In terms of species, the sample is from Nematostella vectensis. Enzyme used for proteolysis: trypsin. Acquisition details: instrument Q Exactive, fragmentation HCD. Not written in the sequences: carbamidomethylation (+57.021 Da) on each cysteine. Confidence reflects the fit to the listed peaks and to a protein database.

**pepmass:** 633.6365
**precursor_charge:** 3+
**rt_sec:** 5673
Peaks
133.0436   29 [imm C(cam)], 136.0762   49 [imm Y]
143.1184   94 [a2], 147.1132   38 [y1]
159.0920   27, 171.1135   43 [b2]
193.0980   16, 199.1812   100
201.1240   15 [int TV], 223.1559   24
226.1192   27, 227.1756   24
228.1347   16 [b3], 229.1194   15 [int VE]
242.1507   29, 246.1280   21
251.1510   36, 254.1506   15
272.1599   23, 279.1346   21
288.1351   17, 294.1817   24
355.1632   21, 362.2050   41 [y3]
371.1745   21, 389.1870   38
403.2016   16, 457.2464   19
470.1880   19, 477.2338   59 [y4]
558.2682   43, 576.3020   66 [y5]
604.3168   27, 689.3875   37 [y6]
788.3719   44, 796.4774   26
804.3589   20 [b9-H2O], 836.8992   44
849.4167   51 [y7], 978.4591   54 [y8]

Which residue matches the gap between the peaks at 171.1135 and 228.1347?
A difference of 57.0212 is observed; it matches glycine (G), residue mass 57.0215.

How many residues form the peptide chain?
The peptide has 18 residues.

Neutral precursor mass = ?
Take the m/z, subtract 1.00728, multiply what remains by 3, and you get 1897.888 Da.

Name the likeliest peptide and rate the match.
AVGYDSAGTVECLVDSQK
Chance of being right: 99%

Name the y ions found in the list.
y1, y3, y4, y5, y6, y7 and y8.

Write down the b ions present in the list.
b2 and b3.